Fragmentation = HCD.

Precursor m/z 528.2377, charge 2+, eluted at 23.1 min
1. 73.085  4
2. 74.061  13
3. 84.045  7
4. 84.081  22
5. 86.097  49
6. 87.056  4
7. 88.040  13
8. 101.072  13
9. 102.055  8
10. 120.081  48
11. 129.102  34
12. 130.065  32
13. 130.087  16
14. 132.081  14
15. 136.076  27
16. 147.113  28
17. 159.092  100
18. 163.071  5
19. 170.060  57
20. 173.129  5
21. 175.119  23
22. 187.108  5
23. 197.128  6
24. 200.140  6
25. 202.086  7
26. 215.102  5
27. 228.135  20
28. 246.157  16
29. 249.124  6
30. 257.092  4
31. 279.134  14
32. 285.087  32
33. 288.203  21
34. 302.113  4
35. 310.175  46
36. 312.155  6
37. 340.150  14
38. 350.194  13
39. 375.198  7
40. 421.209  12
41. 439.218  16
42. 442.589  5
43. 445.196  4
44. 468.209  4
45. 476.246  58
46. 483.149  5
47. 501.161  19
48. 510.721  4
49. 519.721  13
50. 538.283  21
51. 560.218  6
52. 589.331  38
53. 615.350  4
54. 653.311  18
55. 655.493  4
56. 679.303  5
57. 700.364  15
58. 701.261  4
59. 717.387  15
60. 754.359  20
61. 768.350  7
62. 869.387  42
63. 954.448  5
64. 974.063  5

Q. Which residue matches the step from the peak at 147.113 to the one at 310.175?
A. The residue matching the gap of 163.062 is tyrosine (Y), residue mass 163.063.

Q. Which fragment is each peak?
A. 74.061 (imm(T)), 84.045 (imm(E-H2O)), 84.081 (imm(K-NH3)), 88.040 (imm(D)), 102.055 (imm(E)), 129.102 (y1-H2O), 130.087 (y1-NH3), 136.076 (imm(Y)), 147.113 (y1), 159.092 (imm(W)), 302.113 (b2), 310.175 (y2), 421.209 (y3-H2O), 439.218 (y3), 519.721 (precursor-NH3++), 538.283 (y4), 653.311 (y5), 754.359 (y6), 869.387 (y7)

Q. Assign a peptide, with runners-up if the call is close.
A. WDTDVEYK, secure, 99%

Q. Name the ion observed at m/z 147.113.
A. Identity of m/z 147.113: y1 - the last residue (K), charge 1+.

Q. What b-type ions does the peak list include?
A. b2.